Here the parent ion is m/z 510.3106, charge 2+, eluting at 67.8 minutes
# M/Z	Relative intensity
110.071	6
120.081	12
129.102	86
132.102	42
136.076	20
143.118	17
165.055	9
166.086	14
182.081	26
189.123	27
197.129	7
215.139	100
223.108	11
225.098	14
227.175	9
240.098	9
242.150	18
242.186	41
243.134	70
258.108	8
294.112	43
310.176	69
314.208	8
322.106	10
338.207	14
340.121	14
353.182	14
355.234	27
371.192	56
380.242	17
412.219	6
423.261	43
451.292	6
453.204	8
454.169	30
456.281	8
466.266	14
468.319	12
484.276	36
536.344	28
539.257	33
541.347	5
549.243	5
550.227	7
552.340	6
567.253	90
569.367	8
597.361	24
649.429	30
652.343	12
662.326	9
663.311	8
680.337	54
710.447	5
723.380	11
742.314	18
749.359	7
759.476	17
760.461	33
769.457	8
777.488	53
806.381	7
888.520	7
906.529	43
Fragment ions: 182.081 -> y1, 310.176 -> y2, 423.261 -> y3, 536.344 -> y4, 649.429 -> y5, 777.488 -> y6, 906.529 -> y7, 243.134 -> b2, 371.192 -> b3, 484.276 -> b4, 597.361 -> b5, 710.447 -> b6, 760.461 -> y6-NH3, 888.520 -> y7-H2O, 353.182 -> b3-H2O, 466.266 -> b4-H2O, 215.139 -> a2, 456.281 -> a4, 569.367 -> a5, 227.175 -> int. LI, 240.098 -> int. EQ-H2O, 242.150 -> int. QL, 242.186 -> int. LK, 258.108 -> int. EQ, 355.234 -> int. QLI, 468.319 -> int. QLIL, 136.076 -> Imm-Y
Ranked matches:
#1 LEQLILKY	uncertain, 60%
#2 LEQLLIKY	outside chance, 35%
The sequence fits with Ile and with Leu.
Neutral mass: 1018.607 Da

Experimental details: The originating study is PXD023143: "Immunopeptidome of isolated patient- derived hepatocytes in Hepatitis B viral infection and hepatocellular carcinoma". Sample species: Homo sapiens. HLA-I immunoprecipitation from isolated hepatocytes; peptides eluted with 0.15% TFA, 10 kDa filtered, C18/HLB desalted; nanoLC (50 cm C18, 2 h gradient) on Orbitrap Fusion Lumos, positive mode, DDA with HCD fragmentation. Sample details: extract: HLA-I bound peptides (immunoprecipitation). Proteolytic digestion was not part of the sample preparation. How were the spectra acquired? On Orbitrap Fusion Lumos, using HCD.